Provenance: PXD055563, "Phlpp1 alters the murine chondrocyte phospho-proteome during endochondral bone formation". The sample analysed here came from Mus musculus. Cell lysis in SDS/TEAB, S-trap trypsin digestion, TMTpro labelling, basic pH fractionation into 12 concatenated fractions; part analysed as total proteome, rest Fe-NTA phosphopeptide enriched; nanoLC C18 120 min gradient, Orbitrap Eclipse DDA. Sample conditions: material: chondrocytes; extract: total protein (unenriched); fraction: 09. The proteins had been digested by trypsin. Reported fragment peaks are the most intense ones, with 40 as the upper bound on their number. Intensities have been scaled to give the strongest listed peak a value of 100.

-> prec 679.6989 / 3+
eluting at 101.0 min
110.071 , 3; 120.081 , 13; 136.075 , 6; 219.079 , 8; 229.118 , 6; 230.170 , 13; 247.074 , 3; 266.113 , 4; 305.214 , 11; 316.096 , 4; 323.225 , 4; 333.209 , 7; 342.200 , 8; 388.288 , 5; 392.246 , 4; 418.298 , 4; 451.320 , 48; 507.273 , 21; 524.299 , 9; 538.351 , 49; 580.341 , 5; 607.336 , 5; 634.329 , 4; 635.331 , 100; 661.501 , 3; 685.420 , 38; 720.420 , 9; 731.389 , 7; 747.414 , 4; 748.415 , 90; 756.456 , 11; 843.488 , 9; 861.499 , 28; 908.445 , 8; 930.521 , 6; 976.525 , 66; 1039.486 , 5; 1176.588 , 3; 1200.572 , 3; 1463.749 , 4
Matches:
  (+304.21)-SDQLLDMSSAFSK(+304.21) (99%)
Modifications: a TMTpro tag on the N-terminus and a TMTpro tag on K13 | Formula: C76[13C]14H147N17[15N]4O29S | Precursor error: +0.2 ppm | Matched intensity: 85% | Backbone bonds with an ion: 12 of 12 | Taxon: Mus musculus | Precursor neutral mass: 2036.075 Da
Fragment annotation: 635.33 [b3], 748.42 [b4], 976.53 [b6], 538.35 [y2], 451.32 [y1], 685.42 [y3], 861.50 [b5], 507.27 [b2], 120.08 [immonium F], 305.21 [intact tag], 756.46 [y4], 720.42 [a4], 843.49 [y5], 342.20 [internal LLD], 219.08 [internal MS], 731.39 [b4-NH3], 930.52 [y6], 229.12 [internal LD], 607.34 [a3], 392.25 [b1], 1176.59 [y8], 247.07 [internal DM]